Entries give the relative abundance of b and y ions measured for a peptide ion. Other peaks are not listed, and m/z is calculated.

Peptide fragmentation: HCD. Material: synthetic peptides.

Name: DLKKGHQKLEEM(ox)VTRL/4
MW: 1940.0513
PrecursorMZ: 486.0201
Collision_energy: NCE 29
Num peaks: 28
132.102 9 y1
229.118 10 b2
244.663 3 y4 2+
288.203 8 y2
318.181 8 y5 2+
340.198 18 b6 2+
357.213 3 b3
382.702 3 y6 2+
389.251 100 y3
393.228 7 b10 3+
404.227 4 b7 2+
436.242 16 b11 3+
467.250 6 y11 3+
468.275 7 b8 2+
485.254 34 b12 3+
488.319 94 y4
524.817 6 b9 2+
528.956 16 y13 3+
567.813 6 y9 2+
571.654 80 y14 3+
589.338 22 b10 2+
609.349 10 y15 3+
631.842 12 y10 2+
635.354 18 y5
653.859 35 b11 2+
727.377 15 b12 2+
728.882 5 y12 2+
764.397 6 y6

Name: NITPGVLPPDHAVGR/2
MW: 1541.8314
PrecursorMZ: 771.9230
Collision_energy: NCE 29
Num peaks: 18
175.119 3 y1
228.134 35 b2
329.182 20 b3
424.722 17 y8 2+
481.264 3 y9 2+
539.305 19 y5
559.309 6 y11 2+
582.325 6 b6
607.836 53 y12 2+
658.359 25 y13 2+
695.409 3 b7
751.385 8 y7
848.437 100 y8
961.521 29 y9
1060.590 3 y10
1117.611 9 y11
1214.664 79 y12
1315.712 8 y13

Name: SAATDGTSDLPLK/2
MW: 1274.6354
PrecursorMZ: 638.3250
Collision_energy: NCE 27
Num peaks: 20
147.113 22 y1
159.076 75 b2
230.114 59 b3
260.197 4 y2
331.161 26 b4
357.250 72 y3
446.188 12 b5
470.334 23 y4
503.210 3 b6
523.772 12 y10 2+
559.290 19 y11 2+
585.361 8 y5
604.257 5 b7
672.393 30 y6
773.440 17 y7
830.462 73 y8
919.400 8 b10
945.489 100 y9
1046.536 77 y10
1117.573 39 y11

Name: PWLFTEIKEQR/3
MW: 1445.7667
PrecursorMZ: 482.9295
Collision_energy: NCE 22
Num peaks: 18
280.661 3 y4 2+
284.139 23 b2
303.178 10 y2
337.203 29 y5 2+
397.223 5 b3
432.220 8 y3
452.248 4 y7 2+
525.783 24 y8 2+
544.292 1 b4
560.315 9 y4
572.805 6 b9 2+
582.325 100 y9 2+
645.340 1 b5
673.399 1 y5
675.364 61 y10 2+
774.382 11 b6
903.489 2 y7
1050.558 1 y8

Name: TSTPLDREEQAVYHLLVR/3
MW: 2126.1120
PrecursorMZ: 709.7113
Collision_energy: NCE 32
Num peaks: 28
175.119 12 y1
189.087 12 b2
274.187 3 y2
319.211 11 y5 2+
387.271 6 y3
400.742 7 y6 2+
450.277 4 y7 2+
485.795 2 y8 2+
500.355 15 y4
549.825 1 y9 2+
579.275 2 b10 2+
614.794 4 b11 2+
615.298 3 b6
637.414 21 y5
756.918 7 y12 2+
800.478 27 y6
814.431 7 y13 2+
870.973 7 y14 2+
899.546 8 y7
919.500 100 y15 2+
927.473 2 b16 2+
970.023 21 y16 2+
1013.539 9 y17 2+
1029.485 3 b9
1098.642 2 y9
1228.580 4 b11
1327.649 4 b12
1490.712 3 b13

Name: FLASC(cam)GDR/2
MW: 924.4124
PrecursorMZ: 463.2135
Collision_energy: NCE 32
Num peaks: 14
175.119 11 y1
254.103 1 y4 2+
261.160 19 b2
290.146 1 y2
297.619 1 y5 2+
332.197 2 b3
333.137 1 y6 2+
347.167 4 y3
389.679 1 y7 2+
419.229 1 b4
507.198 8 y4
594.230 26 y5
665.267 100 y6
778.351 12 y7